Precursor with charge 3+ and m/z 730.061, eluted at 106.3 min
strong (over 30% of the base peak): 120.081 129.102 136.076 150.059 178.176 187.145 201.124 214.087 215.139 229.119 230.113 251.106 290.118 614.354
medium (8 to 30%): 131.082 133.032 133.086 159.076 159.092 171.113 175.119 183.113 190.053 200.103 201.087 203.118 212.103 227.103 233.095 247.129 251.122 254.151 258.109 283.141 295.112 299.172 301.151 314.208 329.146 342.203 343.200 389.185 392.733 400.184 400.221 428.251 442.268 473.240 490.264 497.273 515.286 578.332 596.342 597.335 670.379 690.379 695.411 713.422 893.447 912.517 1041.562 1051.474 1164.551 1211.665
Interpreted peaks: {"150.059": "y1", "251.106": "y2", "215.139": "b2", "314.208": "b3", "428.251": "b4", "515.286": "b5", "614.354": "b6", "713.422": "b7", "912.517": "b9", "1041.562": "b10", "1211.665": "b12", "233.095": "y2-H2O", "290.118": "y3-H2O", "389.185": "y4-H2O", "497.273": "b5-H2O", "596.342": "b6-H2O", "695.411": "b7-H2O", "187.145": "a2", "283.141": "int(VNS-H2O)", "299.172": "int(VAQ)", "301.151": "int(VNS)", "329.146": "int(AQE)", "342.203": "int(IVE)", "343.200": "int(TQI)", "400.184": "int(AQEA)", "400.221": "int(VNSV)", "442.268": "int(VTQI)"}
Match: TLVNSVVAQEAVTQIVEVGTM (99%)
Calculated monoisotopic mass: 2187.1457 Da
Share of listed intensity explained: 46%
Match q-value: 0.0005
Specificity: one end was not made by the enzyme
Order not fixed by the main ion series: T1-L2, A8-Q9, A11-V12, T13-G19

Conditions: Digestion of the proteins employed trypsin. Fragment spectra were generated by HCD and measured on Orbitrap Fusion Lumos.